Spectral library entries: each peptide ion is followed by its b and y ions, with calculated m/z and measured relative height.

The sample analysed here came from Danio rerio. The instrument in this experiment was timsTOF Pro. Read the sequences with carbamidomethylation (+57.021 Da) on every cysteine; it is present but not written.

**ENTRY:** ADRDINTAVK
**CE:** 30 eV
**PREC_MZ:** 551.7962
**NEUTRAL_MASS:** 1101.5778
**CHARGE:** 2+
M/Z,I(rel) [%],assignment
246.181,8,y2
317.218,10,y3
343.172,24,b3
418.266,18,y4
458.199,14,b4
532.309,14,y5
571.283,29,b5
645.393,9,y6
685.326,48,b6
760.420,16,y7
786.374,34,b7
857.411,100,b8
956.480,38,b9

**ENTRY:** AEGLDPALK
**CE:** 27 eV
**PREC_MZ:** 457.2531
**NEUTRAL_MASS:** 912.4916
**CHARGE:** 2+
M/Z,I(rel) [%],assignment
201.087,38,b2
258.108,28,b3
260.197,37,y2
371.193,16,b4
543.314,26,y5
583.272,24,b6
654.309,5,b7
656.398,72,y6
713.419,100,y7
842.462,21,y8

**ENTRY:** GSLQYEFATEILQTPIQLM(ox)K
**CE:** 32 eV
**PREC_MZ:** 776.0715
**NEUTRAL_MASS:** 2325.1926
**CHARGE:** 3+
M/Z,I(rel) [%],assignment
258.145,49,b3
294.148,100,y2
373.217,52,y6²⁺
386.203,49,b4
407.232,49,y3
423.741,78,y7²⁺
535.291,96,y4
544.313,26,y9²⁺
549.267,26,b5
600.855,49,y10²⁺
648.375,36,y5
678.309,29,b6
745.428,92,y6
825.378,32,b7
846.475,74,y7
896.415,50,b8
974.534,36,y8
997.463,27,b9
1087.618,21,y9
1091.577,51,y18²⁺
1126.505,27,b10
1239.589,11,b11

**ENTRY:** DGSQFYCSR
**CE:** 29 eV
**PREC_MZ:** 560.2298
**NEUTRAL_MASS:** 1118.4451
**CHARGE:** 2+
M/Z,I(rel) [%],assignment
422.182,67,y3
535.215,13,b5
585.245,96,y4
732.313,100,y5
860.372,22,y6

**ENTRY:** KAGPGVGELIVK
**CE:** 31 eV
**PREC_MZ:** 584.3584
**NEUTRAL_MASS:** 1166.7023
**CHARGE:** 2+
M/Z,I(rel) [%],assignment
246.181,70,y2
257.161,7,b3
354.214,42,b4
359.265,72,y3
411.235,17,b5
472.349,70,y4
510.303,55,b6
567.325,17,b7
601.392,17,y5
658.413,88,y6
696.367,74,b8
757.482,7,y7
809.452,48,b9
814.503,52,y8
911.556,18,y9
922.536,100,b10
968.578,38,y10
1021.604,36,b11
1039.615,7,y11

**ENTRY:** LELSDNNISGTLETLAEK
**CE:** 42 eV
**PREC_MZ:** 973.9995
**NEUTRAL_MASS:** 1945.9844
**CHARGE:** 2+
M/Z,I(rel) [%],assignment
243.134,10,b2
347.193,49,y3
356.218,44,b3
443.250,100,b4
460.277,28,y4
561.324,42,y5
672.320,23,b6
690.367,40,y6
786.363,28,b7
803.451,55,y7
899.447,48,b8
904.499,27,y8
961.520,24,y9
1048.552,58,y10
1161.636,57,y11

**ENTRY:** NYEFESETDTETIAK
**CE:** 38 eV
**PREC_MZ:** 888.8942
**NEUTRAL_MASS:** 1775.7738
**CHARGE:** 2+
M/Z,I(rel) [%],assignment
218.150,21,y2
278.114,75,b2
331.234,20,y3
407.156,88,b3
432.282,9,y4
554.225,61,b4
561.324,64,y5
662.372,60,y6
683.267,100,b5
770.299,36,b6
777.399,34,y7
878.447,29,y8
899.342,19,b7
1007.489,31,y9
1094.521,12,y10
1223.564,15,y11
1370.632,35,y12
1446.554,15,b12